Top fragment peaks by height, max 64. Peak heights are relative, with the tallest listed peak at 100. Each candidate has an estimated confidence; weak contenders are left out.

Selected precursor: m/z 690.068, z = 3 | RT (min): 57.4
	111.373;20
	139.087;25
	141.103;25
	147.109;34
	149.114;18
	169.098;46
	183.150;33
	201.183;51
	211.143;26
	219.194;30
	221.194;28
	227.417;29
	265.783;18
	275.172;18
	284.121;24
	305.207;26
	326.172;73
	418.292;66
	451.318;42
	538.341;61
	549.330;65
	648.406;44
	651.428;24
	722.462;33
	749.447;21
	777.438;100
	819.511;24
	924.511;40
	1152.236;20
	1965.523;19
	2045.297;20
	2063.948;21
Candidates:
1. (+304.21)-LMVEFPLDPALSK(+304.21) [very strong]
PTMs: an iTRAQ 8-plex tag on the N-terminus and an iTRAQ 8-plex tag on K13; Bond coverage: 10 of 12; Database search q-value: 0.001; Neutral mass: 2067.182 Da; Order taken from the database: P6-D8
Peak labels: 211.143 -> internal-PL; 284.121 -> internal-DPA; 305.207 -> tag ion; 418.292 -> b1; 451.318 -> y1; 538.341 -> y2; 549.330 -> b2; 648.406 -> b3; 651.428 -> y3; 722.462 -> y4; 749.447 -> a4; 777.438 -> b4; 819.511 -> y5; 924.511 -> b5

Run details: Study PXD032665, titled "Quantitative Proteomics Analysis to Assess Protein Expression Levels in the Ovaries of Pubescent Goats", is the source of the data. Biological source: Capra hircus. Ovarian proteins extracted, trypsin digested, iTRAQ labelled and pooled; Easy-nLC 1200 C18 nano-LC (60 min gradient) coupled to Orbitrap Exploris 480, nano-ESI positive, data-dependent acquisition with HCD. Sample details: strain: Anhui white goat; material: ovary; itraq mix: prepubertal and pubertal ovaries. Proteins were digested with trypsin.